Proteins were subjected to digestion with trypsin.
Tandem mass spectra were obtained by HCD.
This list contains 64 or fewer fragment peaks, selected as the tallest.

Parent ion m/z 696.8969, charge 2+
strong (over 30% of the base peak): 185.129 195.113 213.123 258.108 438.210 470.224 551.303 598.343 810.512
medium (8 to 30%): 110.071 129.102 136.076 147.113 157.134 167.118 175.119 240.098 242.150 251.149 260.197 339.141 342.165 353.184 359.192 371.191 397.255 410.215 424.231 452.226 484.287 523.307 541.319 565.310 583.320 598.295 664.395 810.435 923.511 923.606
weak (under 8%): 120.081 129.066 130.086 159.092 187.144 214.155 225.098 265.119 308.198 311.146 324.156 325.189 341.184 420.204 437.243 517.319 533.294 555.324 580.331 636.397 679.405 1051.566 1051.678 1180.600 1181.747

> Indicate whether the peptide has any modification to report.
Yes, acetylation on the N-terminus.

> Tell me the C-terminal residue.
Residue: lysine (K).

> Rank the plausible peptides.
(+42.01)-GLEQLLVGGSHLK (0.99)

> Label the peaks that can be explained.
a2 (185.13), b4 (470.22), b2 (213.12), b2-H2O (195.11), y3 (397.26), b3 (342.17), int GGSH (339.14), imm. H (110.07), y4 (484.29), y1 (147.11), int LEQ (371.19), int LEQ-H2O (353.18), y2 (260.20), y1-H2O (129.10), y1-NH3 (130.09), b3-H2O (324.16), y10-H2O²⁺ (517.32)

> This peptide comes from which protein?
Collagen alpha-1(VI) chain (COL6A1, P12109), residues 136 to 148.

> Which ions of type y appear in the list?
y1, y2, y3 and y4.